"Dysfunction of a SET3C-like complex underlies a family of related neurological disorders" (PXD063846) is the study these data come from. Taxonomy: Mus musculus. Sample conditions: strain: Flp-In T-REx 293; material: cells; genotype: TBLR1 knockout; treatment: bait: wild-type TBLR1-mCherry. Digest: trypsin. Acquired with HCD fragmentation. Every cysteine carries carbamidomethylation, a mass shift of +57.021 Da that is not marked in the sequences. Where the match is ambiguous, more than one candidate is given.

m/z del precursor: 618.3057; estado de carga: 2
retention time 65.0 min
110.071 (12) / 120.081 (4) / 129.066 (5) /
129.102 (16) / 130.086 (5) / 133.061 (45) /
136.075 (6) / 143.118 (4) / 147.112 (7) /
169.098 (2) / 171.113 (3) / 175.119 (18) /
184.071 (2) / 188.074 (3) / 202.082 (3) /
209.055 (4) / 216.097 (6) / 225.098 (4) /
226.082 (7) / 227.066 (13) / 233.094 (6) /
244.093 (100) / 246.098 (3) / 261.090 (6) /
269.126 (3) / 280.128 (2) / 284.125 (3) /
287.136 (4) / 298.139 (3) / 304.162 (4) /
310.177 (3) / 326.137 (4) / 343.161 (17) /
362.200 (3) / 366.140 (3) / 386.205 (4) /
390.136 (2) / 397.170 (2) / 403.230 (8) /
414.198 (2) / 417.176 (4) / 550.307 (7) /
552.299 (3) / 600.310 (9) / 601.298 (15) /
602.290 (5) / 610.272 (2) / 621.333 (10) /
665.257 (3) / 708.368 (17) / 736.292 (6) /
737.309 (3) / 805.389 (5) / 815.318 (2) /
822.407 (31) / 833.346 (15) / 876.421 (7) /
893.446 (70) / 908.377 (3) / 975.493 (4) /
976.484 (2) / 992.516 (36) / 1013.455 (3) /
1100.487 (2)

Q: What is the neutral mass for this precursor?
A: That works out to 1234.597 Da: (m/z − 1.00728) × 2.

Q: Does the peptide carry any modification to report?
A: Negative.

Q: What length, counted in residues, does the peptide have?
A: Residues: 11.

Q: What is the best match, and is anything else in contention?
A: DQVANSAFVER
Est. probability: 0.99

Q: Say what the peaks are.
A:
  175.119 y1
  304.162 y2
  403.230 y3
  621.333 y5
  708.368 y6
  822.407 y7
  893.446 y8
  992.516 y9
  244.093 b2
  343.161 b3
  414.198 b4
  287.136 y2-NH3
  386.205 y3-NH3
  805.389 y7-NH3
  876.421 y8-NH3
  975.493 y9-NH3
  226.082 b2-H2O
  227.066 b2-NH3
  326.137 b3-NH3
  397.170 b4-NH3
  216.097 a2
  143.118 internal VA-CO
  171.113 internal VA
  184.071 internal NS-H2O
  202.082 internal NS
  120.081 immonium F